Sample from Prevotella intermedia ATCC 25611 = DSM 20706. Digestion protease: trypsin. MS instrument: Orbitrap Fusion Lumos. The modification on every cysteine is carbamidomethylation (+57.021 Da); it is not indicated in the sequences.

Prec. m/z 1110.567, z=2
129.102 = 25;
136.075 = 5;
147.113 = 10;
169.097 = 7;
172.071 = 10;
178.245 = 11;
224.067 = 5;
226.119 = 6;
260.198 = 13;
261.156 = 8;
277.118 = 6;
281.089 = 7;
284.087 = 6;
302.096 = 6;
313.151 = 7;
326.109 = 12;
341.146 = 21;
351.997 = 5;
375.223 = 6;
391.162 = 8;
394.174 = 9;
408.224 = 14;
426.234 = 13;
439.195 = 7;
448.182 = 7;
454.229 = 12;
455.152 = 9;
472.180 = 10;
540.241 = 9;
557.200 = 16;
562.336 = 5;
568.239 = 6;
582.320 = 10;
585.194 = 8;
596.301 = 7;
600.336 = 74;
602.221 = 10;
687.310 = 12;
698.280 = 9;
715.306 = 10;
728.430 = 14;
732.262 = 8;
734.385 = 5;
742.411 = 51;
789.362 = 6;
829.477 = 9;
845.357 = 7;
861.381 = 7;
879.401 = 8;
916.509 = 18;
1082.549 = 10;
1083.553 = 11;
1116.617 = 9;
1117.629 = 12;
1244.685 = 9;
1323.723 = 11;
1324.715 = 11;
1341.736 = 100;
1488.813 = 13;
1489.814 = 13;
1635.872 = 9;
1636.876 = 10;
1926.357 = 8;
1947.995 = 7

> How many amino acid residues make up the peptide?
21 residues in total.

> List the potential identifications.
IGNGNEFFPGASISTKPQDLK
ID confidence: 99%

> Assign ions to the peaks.
y13 = 1341.736, y5 = 600.336, y1-H2O = 129.102, PQD internal = 341.146, y8 = 916.509, y6 = 728.430, y14 13C = 1489.814, y2 = 260.198, y14 = 1488.813, PGASI internal = 426.234, y10 13C = 1117.629, PQDL internal = 454.229, y13-NH3 = 1324.715, y13-H2O = 1323.723, y1 = 147.113, y5-H2O = 582.320, y15 13C = 1636.876, b7-NH3 = 715.306, GN internal = 172.071, y7 = 829.477, y12 = 1244.685, y10 = 1116.617, y15 = 1635.872, b8 = 879.401, NEF internal = 391.162, PGAS internal = 313.151, b8-H2O = 861.381, b5-NH3 = 439.195, GNEF internal = 448.182, PQ internal = 226.119, y3 = 375.223, b6-NH3 = 568.239, EF internal = 277.118

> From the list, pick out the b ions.
b8.